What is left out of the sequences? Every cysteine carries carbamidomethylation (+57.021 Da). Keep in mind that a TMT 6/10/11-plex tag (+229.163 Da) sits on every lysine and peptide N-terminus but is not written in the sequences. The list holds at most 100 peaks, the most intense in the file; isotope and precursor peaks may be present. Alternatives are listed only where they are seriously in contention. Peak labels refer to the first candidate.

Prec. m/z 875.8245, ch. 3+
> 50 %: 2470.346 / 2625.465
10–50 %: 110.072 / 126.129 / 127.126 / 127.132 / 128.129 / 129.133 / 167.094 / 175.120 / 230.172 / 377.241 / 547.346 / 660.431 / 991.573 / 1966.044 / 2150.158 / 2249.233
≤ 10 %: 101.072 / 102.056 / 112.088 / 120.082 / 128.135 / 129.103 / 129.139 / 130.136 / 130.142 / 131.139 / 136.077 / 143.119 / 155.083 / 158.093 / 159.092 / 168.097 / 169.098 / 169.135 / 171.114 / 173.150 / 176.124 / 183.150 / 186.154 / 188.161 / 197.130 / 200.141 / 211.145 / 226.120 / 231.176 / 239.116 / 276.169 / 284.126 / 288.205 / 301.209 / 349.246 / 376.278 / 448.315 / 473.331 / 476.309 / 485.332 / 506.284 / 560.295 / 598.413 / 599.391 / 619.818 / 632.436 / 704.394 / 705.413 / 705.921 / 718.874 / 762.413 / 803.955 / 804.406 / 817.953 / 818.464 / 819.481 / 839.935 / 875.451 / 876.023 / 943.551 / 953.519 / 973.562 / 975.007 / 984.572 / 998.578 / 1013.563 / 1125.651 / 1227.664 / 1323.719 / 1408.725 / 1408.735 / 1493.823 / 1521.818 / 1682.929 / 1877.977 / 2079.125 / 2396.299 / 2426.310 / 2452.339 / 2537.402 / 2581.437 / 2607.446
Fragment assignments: no assignments
Best match: no peptide assigned
Observed mass: 2624.452 Da

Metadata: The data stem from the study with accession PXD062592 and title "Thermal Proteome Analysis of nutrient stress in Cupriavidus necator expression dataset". Species of origin: Cupriavidus necator H16. Experimental condition: strain: H16; material: cells. Proteins were proteolysed with trypsin. Spectra were acquired on Q Exactive. Peaks come from MaxQuant's processed lists, in which most multiply charged fragments are given as 1+.